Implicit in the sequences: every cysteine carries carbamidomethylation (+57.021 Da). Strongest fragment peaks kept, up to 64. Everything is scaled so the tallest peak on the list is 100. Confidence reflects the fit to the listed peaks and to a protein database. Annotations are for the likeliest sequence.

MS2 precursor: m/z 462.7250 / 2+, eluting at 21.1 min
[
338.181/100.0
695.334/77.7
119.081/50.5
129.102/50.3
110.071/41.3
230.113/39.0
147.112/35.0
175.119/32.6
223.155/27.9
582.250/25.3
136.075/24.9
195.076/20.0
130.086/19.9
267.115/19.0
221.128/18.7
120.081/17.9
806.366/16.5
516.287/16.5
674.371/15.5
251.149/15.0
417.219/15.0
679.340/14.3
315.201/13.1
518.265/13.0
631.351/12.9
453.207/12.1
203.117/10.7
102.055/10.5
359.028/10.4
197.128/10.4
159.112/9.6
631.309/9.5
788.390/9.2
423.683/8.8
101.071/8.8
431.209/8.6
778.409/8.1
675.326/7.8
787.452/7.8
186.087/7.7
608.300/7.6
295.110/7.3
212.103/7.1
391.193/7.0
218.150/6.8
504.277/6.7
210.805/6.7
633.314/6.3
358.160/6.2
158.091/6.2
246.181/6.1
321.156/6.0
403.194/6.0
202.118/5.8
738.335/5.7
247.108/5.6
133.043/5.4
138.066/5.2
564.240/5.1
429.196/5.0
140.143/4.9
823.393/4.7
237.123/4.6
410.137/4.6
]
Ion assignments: [(175.119, "y1"), (338.181, "y2"), (453.207, "y3"), (582.250, "y4"), (695.334, "y5"), (823.393, "y6"), (230.113, "b2"), (158.091, "y1-17"), (321.156, "y2-17"), (564.240, "y4-18"), (806.366, "y6-17"), (403.194, "y6-18^2"), (212.103, "b2-18"), (202.118, "a2"), (315.201, "a3"), (358.160, "LED internal"), (101.071, "imm Q"), (102.055, "imm E"), (136.075, "imm Y")]
Putative peptide: TQLEDYR
Posterior probability: 99%
Also possible: none found
Molecular formula: C39H61N11O15
Precursor error: +0.6 ppm
Matched intensity: 40%
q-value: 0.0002
From protein: Major antigen-like (LOC116302482, A0A6P8ILJ0)
Location: 2684-2690
Order not shown by the fragments: none
Apparently also in the isolation window: HILEDAVK (2+), giving y1 147.112, y2 246.181, b2 251.149, b5 608.300, y6 674.371, b6 679.340, b7 778.409, y7 787.452

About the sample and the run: This sample is of Actinia fragacea origin. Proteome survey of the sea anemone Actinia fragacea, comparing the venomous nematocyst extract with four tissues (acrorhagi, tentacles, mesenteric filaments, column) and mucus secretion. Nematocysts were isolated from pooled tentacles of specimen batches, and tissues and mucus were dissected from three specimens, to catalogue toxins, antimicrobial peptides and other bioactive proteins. Digestion was done with trypsin. For these measurements the instrument was Q Exactive HF.